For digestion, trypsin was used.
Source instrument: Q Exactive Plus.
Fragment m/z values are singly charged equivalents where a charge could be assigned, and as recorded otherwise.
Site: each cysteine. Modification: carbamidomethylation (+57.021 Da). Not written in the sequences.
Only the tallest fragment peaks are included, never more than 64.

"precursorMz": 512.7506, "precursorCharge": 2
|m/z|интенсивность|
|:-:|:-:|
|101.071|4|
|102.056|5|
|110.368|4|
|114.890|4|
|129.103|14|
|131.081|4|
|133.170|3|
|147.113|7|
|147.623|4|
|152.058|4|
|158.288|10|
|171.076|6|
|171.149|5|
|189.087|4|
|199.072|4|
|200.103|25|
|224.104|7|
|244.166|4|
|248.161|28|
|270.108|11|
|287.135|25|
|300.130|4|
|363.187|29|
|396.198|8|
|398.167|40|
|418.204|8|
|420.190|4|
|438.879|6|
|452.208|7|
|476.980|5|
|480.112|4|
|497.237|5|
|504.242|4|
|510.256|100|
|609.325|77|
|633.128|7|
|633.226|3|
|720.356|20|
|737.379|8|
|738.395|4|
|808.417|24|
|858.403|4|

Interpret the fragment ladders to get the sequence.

Given a precursor m/z of 512.7506 and a charge of 2+, the neutral mass equals 1023.487 Da.

From the C-terminus, the y series, with water plus one proton (19.018) as its origin:
y1 147.113: +128.095 = K
y2 248.161: +101.048 = T
y3 363.187: +115.026 = D
y4 510.256: +147.069 = F
y5 609.325: +99.069 = V
y6 737.379: +128.054 = Q
y7 808.417: +71.038 = A
From the end of the y ladder to the whole peptide (MH+): 216.08 = a mass that would fit D + T, or E + S

Putting the steps together: [216.08]AQVFDTK. This is not a full sequence.

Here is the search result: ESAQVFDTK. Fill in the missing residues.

Gap 216.08 -> ES (216.075)
The peptide's calculated mass is 1023.487 Da.

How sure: high
Matched peaks: 147.113 y1, 248.161 y2, 363.187 y3, 510.256 y4, 609.325 y5, 737.379 y6, 808.417 y7, 129.103 y1-H2O, 720.356 y6-NH3, 396.198 y7-NH3++, 199.072 b2-H2O, 270.108 b3-H2O, 398.167 b4-H2O, 497.237 b5-H2O, 102.056 a1, 189.087 a2, 504.242 parent-NH3++, 200.103 int(AQ), 287.135 int(SAQ), 101.071 Q immonium